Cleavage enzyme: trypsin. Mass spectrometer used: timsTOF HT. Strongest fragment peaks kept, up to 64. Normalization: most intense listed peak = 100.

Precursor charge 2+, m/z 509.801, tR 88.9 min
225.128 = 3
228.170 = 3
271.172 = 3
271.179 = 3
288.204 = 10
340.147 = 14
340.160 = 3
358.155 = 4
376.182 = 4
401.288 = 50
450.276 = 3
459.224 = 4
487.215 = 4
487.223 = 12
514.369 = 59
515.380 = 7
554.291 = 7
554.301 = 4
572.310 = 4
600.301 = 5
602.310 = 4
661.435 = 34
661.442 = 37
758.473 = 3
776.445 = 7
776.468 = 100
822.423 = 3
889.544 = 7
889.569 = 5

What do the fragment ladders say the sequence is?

The 2+ precursor ion, m/z 509.801, has neutral mass 1017.587 Da.

Stepping through the y ions from the C-terminus, beginning from water plus a proton (19.018):
y2 288.204: +269.186 = a gap, perhaps L/I + R
y3 401.288: +113.084 = L/I
y4 514.369: +113.081 = L/I
y5 661.442: +147.073 = F
y6 776.468: +115.026 = D
y7 889.544: +113.076 = L/I
Step from the final y ion to the whole peptide (MH+): 129.05 = E

So far the sequence reads ELDFLL<gap 269.186>, with masses in place of the unread parts. L is written for L/I.

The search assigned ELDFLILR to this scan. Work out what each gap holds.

The gap of 269.186 is LR, calculated 269.185.
The peptide's calculated mass is 1017.586 Da.

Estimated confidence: 0.99
Peak assignments:
| m/z | ion |
|---|---|
| 271.179 | y2-NH3+ |
| 288.204 | y2+ |
| 340.147 | b3-H2O+ |
| 401.288 | y3+ |
| 487.215 | b4-H2O+ |
| 514.369 | y4+ |
| 600.301 | b5-H2O+ |
| 661.442 | y5+ |
| 776.468 | y6+ |
| 889.544 | y7+ |